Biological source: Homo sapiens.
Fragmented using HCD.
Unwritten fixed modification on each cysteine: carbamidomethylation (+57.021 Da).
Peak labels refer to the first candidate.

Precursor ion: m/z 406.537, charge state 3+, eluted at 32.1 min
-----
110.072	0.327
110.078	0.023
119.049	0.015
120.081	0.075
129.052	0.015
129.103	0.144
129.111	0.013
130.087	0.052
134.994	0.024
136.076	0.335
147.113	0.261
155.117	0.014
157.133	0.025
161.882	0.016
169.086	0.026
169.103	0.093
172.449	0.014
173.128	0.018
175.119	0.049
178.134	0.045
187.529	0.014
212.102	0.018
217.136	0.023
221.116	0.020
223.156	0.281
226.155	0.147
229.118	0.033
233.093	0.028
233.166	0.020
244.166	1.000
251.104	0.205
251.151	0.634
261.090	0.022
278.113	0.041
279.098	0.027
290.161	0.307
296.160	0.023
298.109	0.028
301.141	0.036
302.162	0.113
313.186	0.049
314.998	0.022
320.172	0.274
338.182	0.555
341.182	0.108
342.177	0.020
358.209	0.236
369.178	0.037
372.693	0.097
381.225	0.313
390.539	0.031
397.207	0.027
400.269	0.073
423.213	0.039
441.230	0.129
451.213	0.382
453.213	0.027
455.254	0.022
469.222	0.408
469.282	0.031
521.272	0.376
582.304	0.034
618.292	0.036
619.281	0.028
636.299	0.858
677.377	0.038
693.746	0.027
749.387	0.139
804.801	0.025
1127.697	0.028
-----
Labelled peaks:
m/z 110.072: imm. H
m/z 129.103: y1-H2O
m/z 130.087: y1-NH3
m/z 136.076: imm. Y
m/z 147.113: y1
m/z 212.102: int. NP
m/z 223.156: a2
m/z 226.155: y2-H2O
m/z 229.118: int. LD
m/z 244.166: y2
m/z 251.104: int. DY-CO
m/z 251.151: b2
m/z 278.113: int. YN
m/z 279.098: int. DY
m/z 320.172: b3-H2O
m/z 338.182: b3
m/z 341.182: y3-NH3
m/z 358.209: y3
m/z 441.230: a4
m/z 451.213: b4-H2O
m/z 469.222: b4
m/z 521.272: y4
m/z 582.304: b5
m/z 618.292: y5-H2O
m/z 636.299: y5
m/z 749.387: y6
Possible identities: {"HISMLDYNPK": "99%"}
Modifications: none
Elemental formula: C54H84N14O16S
Monoisotopic mass: 1216.5910 Da
Taxon: Homo sapiens
Order not fixed by the main ion series: H1-I2